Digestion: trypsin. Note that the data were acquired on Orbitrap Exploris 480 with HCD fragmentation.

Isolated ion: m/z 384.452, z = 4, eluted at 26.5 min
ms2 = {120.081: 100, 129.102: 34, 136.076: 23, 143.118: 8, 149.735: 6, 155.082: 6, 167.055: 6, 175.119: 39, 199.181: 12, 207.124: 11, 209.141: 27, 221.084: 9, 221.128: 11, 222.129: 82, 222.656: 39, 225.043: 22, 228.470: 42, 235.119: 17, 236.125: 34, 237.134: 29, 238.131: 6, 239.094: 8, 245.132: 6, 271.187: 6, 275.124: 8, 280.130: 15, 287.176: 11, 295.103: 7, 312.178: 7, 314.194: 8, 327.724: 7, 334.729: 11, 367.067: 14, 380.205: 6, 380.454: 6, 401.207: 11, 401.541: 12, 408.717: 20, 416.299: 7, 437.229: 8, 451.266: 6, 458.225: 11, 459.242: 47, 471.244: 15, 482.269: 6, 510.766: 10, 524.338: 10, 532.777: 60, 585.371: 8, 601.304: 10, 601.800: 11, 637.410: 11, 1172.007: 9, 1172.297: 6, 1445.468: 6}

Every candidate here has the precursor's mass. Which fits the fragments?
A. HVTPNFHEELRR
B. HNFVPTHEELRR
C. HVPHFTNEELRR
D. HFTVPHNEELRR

C.

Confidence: firm
Matched peaks:
  120.081 Imm-F
  175.119 y1
  207.124 int PH-CO
  209.141 a2
  222.656 y3^2
  235.119 int PH
  236.125 b4^2
  237.134 b2
  287.176 y4^2
  314.194 y2-NH3
  401.207 y9^3
  401.541 y9^3+i
  408.717 y6^2
  459.242 y7^2
  471.244 b4
  532.777 y8^2
  601.304 y9^2
  601.800 y9^2+i